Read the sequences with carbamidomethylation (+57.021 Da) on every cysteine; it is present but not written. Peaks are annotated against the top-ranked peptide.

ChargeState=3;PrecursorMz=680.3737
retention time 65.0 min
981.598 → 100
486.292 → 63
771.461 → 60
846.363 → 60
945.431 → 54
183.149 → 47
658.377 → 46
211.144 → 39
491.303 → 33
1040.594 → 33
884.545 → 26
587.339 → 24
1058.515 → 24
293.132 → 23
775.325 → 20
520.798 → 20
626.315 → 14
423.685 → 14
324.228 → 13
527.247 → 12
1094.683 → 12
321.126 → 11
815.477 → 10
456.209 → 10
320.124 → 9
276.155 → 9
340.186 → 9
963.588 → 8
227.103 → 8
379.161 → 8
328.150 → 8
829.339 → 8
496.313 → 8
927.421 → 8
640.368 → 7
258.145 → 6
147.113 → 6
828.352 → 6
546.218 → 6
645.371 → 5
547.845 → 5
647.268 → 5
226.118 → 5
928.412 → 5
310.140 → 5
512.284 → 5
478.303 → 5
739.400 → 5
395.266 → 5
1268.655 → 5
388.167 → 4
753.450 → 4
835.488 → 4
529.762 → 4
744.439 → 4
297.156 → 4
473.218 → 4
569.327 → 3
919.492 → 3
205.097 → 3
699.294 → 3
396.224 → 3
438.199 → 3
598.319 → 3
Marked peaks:
147.113 → y_1 +K
276.155 → y_2 +E
486.292 → y_4 +PL
587.339 → y_5 +T
658.377 → y_6 +A
771.461 → y_7 +L
884.545 → y_8 +L
981.598 → y_9 +P
491.303 → y_9(2+)
1094.683 → y_10 +L
547.845 → y_10(2+)
205.097 → b_2 +FG
320.124 → b_3 +D
546.218 → b_5 +PE
647.268 → b_6 +T
775.325 → b_7 +Q
846.363 → b_8 +A
945.431 → b_9 +V
1058.515 → b_10 +L
1268.655 → b_12 +PL
258.145 → y_2-H2O
569.327 → y_5-H2O
640.368 → y_6-H2O
753.450 → y_7-H2O
963.588 → y_9-H2O
828.352 → b_8-H2O
829.339 → b_8-NH3
927.421 → b_9-H2O
928.412 → b_9-NH3
183.149 → int. LP-CO
211.144 → int. LP
227.103 → int. PE
310.140 → int. PET-H2O
324.228 → int. LPL
328.150 → int. PET
340.186 → int. PLE
395.266 → int. PLLA
456.209 → int. PETQ
496.313 → int. PLLAT
527.247 → int. PETQA
626.315 → int. PETQAV
Best match: FGDPETQAVLPLLATPLEK
ID confidence: secure, 99%
Modified residues: none; Elemental formula: C94H151N21O29; Calculated mass: 2038.0987 Da; Intensity explained: 81%; From protein: Phosphoribosylamine--glycine ligase (purD, P74232); Protein positions: 286-304; Organism: Synechocystis sp.; Measured neutral mass: 2038.099 Da

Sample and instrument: The material is from Synechocystis sp. PCC 6803 substr. GT-I. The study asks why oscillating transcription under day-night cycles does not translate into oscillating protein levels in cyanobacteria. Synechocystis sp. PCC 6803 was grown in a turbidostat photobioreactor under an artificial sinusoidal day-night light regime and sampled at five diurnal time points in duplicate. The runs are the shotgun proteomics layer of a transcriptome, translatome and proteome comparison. Sample details: strain: PCC 6803 substrain GT-I; material: cells; medium: BG-11; setting: turbidostat photobioreactor, artificial day-night light regime, 7% CO2. The protease here was trypsin. Instrument and fragmentation method: Q Exactive HF, HCD.